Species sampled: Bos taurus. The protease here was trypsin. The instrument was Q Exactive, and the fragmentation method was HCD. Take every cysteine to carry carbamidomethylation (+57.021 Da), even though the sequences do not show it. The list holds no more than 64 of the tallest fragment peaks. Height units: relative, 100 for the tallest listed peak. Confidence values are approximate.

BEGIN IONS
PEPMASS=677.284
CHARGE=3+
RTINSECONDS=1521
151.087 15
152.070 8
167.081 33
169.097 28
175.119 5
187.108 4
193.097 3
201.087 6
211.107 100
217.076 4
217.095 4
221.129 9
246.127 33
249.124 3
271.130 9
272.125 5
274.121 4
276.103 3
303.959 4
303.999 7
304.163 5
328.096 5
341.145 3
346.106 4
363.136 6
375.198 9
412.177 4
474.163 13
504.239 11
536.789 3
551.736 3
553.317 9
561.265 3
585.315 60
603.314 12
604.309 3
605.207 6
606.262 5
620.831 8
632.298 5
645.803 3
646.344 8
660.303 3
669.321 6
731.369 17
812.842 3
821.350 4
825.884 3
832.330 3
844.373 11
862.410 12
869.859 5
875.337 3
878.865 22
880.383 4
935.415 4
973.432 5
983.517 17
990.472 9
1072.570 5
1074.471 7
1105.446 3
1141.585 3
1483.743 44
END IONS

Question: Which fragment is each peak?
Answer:
* 246.127 = a(2)
* 878.865 = y(15)^2
* 844.373 = y(7)
* 1074.471 = y(9)
* 973.432 = y(8)
* 175.119 = y(1)
* 869.859 = y(15)-H2O^2
* 304.163 = y(2)
* 272.125 = y(4)-H2O^2
* 632.298 = y(5)
* 606.262 = y(10)^2
* 274.121 = b(2)
* 821.350 = y(14)^2
* 935.415 = y(16)^2
* 812.842 = y(14)-NH3^2
* 561.265 = y(4)

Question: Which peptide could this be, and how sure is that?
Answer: CIDEETAHTEPDAQEER
Certainty: almost certain, 99%